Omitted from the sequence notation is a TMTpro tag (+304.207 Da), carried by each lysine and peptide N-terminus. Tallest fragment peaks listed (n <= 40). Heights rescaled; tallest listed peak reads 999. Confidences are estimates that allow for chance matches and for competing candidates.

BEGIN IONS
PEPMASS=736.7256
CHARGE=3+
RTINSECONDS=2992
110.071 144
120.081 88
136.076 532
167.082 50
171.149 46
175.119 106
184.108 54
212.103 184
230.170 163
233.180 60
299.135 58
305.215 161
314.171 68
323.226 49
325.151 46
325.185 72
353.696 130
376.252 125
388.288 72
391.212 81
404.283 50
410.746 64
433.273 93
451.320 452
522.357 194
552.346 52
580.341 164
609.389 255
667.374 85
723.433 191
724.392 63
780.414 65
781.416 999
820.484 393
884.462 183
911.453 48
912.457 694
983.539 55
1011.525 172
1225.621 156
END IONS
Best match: AGFSGGMVVDYPNSAK
Match confidence: 0.99
Chemical formula: C86[13C]14H156N20[15N]4O29S; Calculated monoisotopic mass: 2207.1542 Da; Explained intensity: 82%; Cleavages seen: 14 of 15; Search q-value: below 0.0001; Protein's organism: Homo sapiens; Precursor neutral mass: 2207.155 Da; Order not fixed by the main ion series: V9-D10
Identified fragments:
| m/z | ion |
|---|---|
| 120.081 | F immonium |
| 136.076 | Y immonium |
| 184.108 | int(PN-CO) |
| 212.103 | int(PN) |
| 299.135 | int(PNS) |
| 305.215 | intact tag |
| 314.171 | int(VVD) |
| 376.252 | b(1) |
| 410.746 | y(5)++ |
| 433.273 | b(2) |
| 451.320 | y(1) |
| 522.357 | y(2) |
| 552.346 | a(3) |
| 580.341 | b(3) |
| 609.389 | y(3) |
| 667.374 | b(4) |
| 723.433 | y(4) |
| 724.392 | b(5) |
| 781.416 | b(6) |
| 820.484 | y(5) |
| 884.462 | a(7) |
| 912.457 | b(7) |
| 983.539 | y(6) |
| 1011.525 | b(8) |
| 1225.621 | b(10) |

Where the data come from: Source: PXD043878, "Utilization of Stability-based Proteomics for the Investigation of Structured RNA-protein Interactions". The sample is from Homo sapiens. The peptides come from proteins digested with trypsin. MS instrument: Orbitrap Exploris 480 | fragmentation: HCD.